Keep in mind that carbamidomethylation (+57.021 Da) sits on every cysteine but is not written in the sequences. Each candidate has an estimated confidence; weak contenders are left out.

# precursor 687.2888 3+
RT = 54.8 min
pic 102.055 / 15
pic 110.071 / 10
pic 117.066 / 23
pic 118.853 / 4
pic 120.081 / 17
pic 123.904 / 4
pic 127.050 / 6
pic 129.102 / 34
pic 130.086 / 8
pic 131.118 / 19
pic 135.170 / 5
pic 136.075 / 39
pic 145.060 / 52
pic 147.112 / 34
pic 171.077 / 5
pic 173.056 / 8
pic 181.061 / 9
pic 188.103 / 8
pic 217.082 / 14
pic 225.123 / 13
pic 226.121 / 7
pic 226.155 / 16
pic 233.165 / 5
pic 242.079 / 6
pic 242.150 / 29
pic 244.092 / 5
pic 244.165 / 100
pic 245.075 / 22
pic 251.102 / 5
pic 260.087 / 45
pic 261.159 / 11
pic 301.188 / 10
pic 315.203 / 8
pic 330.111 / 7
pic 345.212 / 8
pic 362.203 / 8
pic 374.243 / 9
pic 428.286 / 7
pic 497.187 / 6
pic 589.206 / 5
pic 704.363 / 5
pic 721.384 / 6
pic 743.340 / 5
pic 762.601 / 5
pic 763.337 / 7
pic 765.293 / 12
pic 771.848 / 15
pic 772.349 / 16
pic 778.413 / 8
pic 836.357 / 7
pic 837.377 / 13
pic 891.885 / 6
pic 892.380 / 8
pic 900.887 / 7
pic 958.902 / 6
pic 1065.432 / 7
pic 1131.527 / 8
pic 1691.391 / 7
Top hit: SGDEEGCRFEN(deam)GNVYTPK
Confidence in the match: 95%
Calculated mass: 2058.8589 Da
Intensity explained: 67%
Cleavages seen: 9 of 17
Measured neutral mass: 2058.845 Da
Residues the ladder does not order: S1-G2, C7-N11, N13-Y15
Peak labels:
244.165	y2
145.060	b2
260.087	b3
136.075	immonium Y
129.102	y1-H2O
147.112	y1
117.066	a2
245.075	int DE
120.081	immonium F
772.349	y13^2+ iso1
226.155	y2-H2O
771.848	y13^2+
102.055	immonium E
217.082	int DE-CO
345.212	y3
892.380	y15-NH3^2+
173.056	int GD
130.086	y1-NH3
778.413	y7
900.887	y15^2+
763.337	y13-NH3^2+
891.885	y15-H2O^2+
721.384	y6
127.050	b2-H2O
242.079	b3-H2O
743.340	y12^2+
704.363	y6-NH3

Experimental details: Proteins were proteolysed with trypsin. Acquisition: HCD on Q Exactive.